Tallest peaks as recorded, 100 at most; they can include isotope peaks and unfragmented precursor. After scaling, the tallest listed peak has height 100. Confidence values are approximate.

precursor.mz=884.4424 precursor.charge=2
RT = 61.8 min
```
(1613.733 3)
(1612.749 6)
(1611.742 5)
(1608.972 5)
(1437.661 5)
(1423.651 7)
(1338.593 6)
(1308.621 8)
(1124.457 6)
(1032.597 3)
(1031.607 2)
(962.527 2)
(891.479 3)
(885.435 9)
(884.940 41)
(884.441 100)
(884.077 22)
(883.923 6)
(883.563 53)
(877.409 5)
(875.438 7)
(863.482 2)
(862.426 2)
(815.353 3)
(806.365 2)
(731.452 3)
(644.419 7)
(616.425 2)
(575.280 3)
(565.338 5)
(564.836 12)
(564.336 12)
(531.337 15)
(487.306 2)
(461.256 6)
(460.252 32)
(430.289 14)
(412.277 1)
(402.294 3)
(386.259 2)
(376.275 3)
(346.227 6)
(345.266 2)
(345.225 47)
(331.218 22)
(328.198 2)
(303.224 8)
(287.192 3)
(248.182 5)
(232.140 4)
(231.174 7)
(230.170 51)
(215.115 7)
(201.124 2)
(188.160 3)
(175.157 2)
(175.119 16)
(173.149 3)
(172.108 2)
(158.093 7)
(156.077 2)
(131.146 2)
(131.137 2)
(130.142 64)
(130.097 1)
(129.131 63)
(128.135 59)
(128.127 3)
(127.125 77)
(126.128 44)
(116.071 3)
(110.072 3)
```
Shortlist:
- (tmt)-TVTISC(cam)AGSSN(deam)DIGR, almost certain
PTMs: a TMT 6/10/11-plex tag on the N-terminus, carbamidomethylation on C6 and deamidation on N11 | Monoisotopic mass: 1766.8672 Da | Neutral mass: 1766.870 Da
Ion assignments:
mz,ion
126.128,tag reporter
127.125,tag reporter
128.127,tag reporter
128.135,tag reporter
129.131,tag reporter
130.142,tag reporter
131.137,tag reporter
131.146,tag reporter
158.093,y1-NH3
175.119,y1
201.124,internal VT
215.115,y2-NH3
230.170,intact tag
231.174,intact tag iso1
232.140,y2
303.224,a1
328.198,y3-NH3
331.218,b1
345.225,y3
346.227,y3 iso1
402.294,a2
412.277,b2-H2O
430.289,b2
460.252,y4
461.256,y4 iso1
531.337,b3
575.280,y5
616.425,a4
644.419,b4
731.452,b5
806.365,y8
863.482,a6
875.438,precursor-H2O^2
877.409,y9
884.441,precursor^2
884.940,precursor^2 iso1
885.435,precursor^2 iso2
891.479,b6
962.527,b7
1124.457,y11
1308.621,b11
1338.593,y13
1423.651,b12
1437.661,y14

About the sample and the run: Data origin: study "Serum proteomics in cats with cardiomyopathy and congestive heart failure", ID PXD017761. Species: Felis catus. The study looks for serum protein biomarkers of feline primary cardiomyopathy with congestive heart failure. Serum from cats with cardiomyopathy and congestive heart failure, cats with asymptomatic cardiomyopathy and healthy cats was compared by TMT-based quantitative proteomics. Each run is a TMT sixplex pool of five samples plus a pooled internal standard. The peptides result from digestion with trypsin. The instrument was Q Exactive.